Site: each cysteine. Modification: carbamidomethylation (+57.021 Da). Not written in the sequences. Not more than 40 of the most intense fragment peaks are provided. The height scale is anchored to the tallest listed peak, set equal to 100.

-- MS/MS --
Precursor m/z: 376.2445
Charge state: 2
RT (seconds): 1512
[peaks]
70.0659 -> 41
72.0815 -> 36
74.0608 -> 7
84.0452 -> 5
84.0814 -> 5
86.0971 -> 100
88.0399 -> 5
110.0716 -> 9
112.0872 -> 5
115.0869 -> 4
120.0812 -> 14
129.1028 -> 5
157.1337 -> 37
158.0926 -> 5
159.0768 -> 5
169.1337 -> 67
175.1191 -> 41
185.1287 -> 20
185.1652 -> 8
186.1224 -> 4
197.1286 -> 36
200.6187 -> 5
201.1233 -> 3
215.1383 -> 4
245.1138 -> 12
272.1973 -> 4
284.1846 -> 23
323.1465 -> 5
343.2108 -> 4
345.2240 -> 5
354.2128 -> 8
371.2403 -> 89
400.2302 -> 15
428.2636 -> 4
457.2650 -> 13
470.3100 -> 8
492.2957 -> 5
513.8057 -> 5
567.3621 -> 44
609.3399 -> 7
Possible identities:
1. IAPVPVR, low, 50%
2. LAPVPVR, low, 50%
Measured neutral mass: 750.474 Da
Assigned peaks, taking the likeliest candidate: 70.0659 immonium P, 72.0815 immonium V, 86.0971 immonium L/I, 112.0872 immonium R-NH3, 157.1337 a2, 158.0926 y1-NH3, 169.1337 PV-CO internal, 175.1191 y1, 185.1287 b2, 197.1286 PV internal, 284.1846 y5 2+, 354.2128 y3-NH3, 371.2403 y3, 470.3100 y4, 567.3621 y5

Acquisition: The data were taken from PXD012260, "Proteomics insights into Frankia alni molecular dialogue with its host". The sample is from Frankia alni ACN14a. Conditions of this sample: strain: ACN14a. For digestion, trypsin was used. Data acquired on Q Exactive.